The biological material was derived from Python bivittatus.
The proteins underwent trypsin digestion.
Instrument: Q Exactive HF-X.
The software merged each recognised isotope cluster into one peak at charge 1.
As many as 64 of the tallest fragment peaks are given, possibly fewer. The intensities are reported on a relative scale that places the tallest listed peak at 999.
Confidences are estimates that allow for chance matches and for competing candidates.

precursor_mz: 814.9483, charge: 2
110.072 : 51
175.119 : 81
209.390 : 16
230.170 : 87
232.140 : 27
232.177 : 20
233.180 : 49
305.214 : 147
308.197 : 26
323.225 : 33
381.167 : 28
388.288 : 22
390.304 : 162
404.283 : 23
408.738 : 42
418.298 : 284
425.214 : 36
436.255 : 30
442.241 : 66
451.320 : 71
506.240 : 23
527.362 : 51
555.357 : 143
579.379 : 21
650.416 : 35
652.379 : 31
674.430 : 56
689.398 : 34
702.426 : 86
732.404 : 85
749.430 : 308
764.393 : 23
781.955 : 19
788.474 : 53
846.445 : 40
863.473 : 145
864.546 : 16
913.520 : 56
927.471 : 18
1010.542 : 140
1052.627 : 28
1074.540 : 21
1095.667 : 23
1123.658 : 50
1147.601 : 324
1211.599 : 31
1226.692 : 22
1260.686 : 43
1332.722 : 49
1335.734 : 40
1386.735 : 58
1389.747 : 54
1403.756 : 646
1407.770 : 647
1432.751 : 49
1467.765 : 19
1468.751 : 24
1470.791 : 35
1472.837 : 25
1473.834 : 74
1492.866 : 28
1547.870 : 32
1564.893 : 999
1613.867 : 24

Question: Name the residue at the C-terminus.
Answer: That is arginine (R).

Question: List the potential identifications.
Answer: (tmtpro)-IHFNPPLPSM(ox)R
Conf.: 99%
Runners-up: n/a

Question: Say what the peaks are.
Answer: 1147.601 (y10-CH4SO) | 749.430 (y7-CH4SO) | 418.298 (b1) | 390.304 (a1) | 305.214 (tag ion) | 863.473 (y8-CH4SO) | 555.357 (b2) | 1010.542 (y9-CH4SO) | 702.426 (b3) | 175.119 (y1) | 442.241 (y4-CH4SO) | 674.430 (a3) | 913.520 (b5) | 527.362 (a2) | 110.072 (imm(H)) | 1123.658 (b7) | 652.379 (y6-CH4SO) | 1211.599 (y10) | 506.240 (y4) | 1095.667 (a7) | 1074.540 (y9) | 927.471 (y8)

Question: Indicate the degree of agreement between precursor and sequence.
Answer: The calculated m/z is 814.9487, so the error is -0.5 ppm.

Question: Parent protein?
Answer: Amine oxidase (LOC103061946, A0A9F2WLM8), residues 167 to 177.

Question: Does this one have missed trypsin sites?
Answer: No, none.